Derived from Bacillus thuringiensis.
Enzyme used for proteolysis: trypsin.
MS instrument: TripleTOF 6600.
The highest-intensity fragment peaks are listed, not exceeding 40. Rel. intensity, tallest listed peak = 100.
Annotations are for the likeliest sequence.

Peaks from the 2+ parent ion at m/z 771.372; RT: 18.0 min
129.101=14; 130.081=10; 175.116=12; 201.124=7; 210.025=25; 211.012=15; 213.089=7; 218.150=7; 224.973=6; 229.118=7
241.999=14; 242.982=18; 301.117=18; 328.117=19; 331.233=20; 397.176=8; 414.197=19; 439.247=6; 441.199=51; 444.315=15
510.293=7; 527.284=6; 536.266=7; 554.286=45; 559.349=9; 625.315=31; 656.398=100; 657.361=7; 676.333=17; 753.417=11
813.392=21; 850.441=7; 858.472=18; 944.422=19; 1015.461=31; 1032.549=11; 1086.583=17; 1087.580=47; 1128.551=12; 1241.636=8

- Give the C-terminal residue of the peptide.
  R = arginine.

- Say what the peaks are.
  y1 +R (175.116); y6 (676.333); y7 +H (813.392); y8 +M (944.422); y9 +A (1015.461); y10 +I (1128.551); y11 +L (1241.636); b3 +DGQ (301.117); b4 +L (414.197); b5 +I (527.284); b4-NH3 (397.176)

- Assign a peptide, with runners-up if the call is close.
  1. DGQLIAMHDTAVDR [0.99]

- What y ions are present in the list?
  y1, y6, y7, y8, y9, y10 and y11.

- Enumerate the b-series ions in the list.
  b3, b4 and b5.